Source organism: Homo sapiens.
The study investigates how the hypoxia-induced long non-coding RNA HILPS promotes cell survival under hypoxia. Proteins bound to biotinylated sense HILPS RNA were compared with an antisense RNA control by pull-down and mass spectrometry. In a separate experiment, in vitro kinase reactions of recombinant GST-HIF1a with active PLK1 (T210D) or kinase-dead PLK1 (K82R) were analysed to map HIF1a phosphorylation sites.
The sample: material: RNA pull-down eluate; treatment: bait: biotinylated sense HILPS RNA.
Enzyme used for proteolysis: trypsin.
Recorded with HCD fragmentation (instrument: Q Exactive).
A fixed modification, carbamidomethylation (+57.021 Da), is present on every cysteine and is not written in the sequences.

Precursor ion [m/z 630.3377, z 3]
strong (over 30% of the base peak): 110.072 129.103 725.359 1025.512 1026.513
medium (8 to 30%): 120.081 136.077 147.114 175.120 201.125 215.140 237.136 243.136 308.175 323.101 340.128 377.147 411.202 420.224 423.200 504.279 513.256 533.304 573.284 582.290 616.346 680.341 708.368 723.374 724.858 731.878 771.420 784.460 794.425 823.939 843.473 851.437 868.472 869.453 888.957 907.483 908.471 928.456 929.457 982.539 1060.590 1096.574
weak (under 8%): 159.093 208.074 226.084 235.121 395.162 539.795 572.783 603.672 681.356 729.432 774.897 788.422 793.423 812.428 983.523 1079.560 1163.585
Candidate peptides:
  Q[Deamidated]ISRPSAAGINLM[Oxidation]IGSTR | confident
Chemical formula: C78H137N25O27S
Calculated monoisotopic mass: 1887.9836 Da
Mass error: +4.0 ppm
Share of listed intensity explained: 31%
Bonds covered: 9 of 17
Neutral mass: 1887.991 Da
Order not shown by the fragments: Q1-I2, S3-A8, G15-T17
Annotation: 175.120 y1, 215.140 a2, 235.121 b4-NH3(2+), 243.136 b2, 420.224 y4, 533.304 y5, 539.795 b11-H2O(2+), 616.346 y6-CH4SO, 680.341 y6, 723.374 b7-H2O, 729.432 y7-CH4SO, 771.420 y15-H2O(2+), 793.423 y7, 794.425 b8-H2O, 812.428 b8, 823.939 y16(2+), 843.473 y8-CH4SO, 851.437 b9-H2O, 869.453 b9, 907.483 y8, 982.539 b10, 1079.560 b11-NH3, 1096.574 b11